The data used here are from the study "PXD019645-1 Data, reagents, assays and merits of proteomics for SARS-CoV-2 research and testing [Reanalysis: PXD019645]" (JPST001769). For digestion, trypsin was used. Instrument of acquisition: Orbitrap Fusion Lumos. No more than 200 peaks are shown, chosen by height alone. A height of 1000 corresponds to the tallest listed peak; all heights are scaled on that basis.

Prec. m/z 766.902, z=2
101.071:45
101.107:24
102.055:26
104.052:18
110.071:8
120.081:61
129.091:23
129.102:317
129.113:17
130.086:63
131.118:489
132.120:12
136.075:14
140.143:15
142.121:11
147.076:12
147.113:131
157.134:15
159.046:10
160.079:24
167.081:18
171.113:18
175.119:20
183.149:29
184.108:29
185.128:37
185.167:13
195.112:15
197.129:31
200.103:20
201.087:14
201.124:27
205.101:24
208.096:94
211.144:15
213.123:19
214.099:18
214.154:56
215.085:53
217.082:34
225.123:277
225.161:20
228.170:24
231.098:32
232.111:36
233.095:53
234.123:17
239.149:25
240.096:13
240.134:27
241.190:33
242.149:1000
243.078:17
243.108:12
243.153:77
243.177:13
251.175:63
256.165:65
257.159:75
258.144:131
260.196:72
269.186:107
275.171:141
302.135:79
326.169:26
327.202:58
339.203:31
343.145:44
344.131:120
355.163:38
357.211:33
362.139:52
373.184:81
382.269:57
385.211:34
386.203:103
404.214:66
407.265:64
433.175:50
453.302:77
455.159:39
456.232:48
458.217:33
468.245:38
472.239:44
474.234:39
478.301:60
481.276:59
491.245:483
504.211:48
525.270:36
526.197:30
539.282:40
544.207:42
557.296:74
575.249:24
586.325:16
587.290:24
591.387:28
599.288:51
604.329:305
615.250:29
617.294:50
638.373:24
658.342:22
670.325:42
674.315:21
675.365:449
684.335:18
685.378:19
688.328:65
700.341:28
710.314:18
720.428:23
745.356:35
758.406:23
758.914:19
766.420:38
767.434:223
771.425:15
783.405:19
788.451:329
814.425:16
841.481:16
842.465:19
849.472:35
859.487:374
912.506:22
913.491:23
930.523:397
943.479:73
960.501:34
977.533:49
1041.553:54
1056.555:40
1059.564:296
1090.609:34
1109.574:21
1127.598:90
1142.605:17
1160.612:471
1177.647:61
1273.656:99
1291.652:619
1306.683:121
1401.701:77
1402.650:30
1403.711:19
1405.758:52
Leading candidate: LQMTEAALALSEQK
Reliability: 0.99
Could also be: none found
Modifications: none; Chemical formula: C65H113N17O23S; Backbone bonds with an ion: 12 of 13; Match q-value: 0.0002; Stretches of unproven order: L1-Q2
Assigned peaks: 242.15 b2; 1291.65 y12; 491.25 y4; 1160.61 y11; 675.37 y6; 930.52 y9; 859.49 y8; 788.45 y7; 129.10 y1-H2O; 604.33 y5; 1059.56 y10; 225.12 b2-NH3; 275.17 y2; 147.11 y1; 258.14 y2-NH3; 386.20 y3-H2O; 302.14 TEA internal; 243.15 b2 isotope; 1401.70 y13-H2O; 257.16 y2-H2O; 404.21 y3; 256.17 AAL internal; 130.09 y1-NH3; 327.20 AALA internal; 214.15 a2; 1041.55 y10-H2O; 233.10 MT internal; 215.09 MT-H2O internal; 362.14 MTE internal; 433.18 MTEA internal; 456.23 b4-H2O; 101.07 immonium Q; 474.23 b4; 185.13 AL internal; 745.36 b7; 217.08 SE internal; 231.10 TE internal; 201.12 LS internal; 102.06 immonium E; 101.11 immonium K; 205.10 MT-CO internal; 913.49 y9-NH3; 912.51 y9-H2O; 658.34 y6-NH3; 674.32 b6; 842.47 y8-NH3; 104.05 immonium M; 1142.61 y11-H2O; 841.48 y8-H2O; 771.43 y7-NH3; 157.13 AL-CO internal; 201.09 EA internal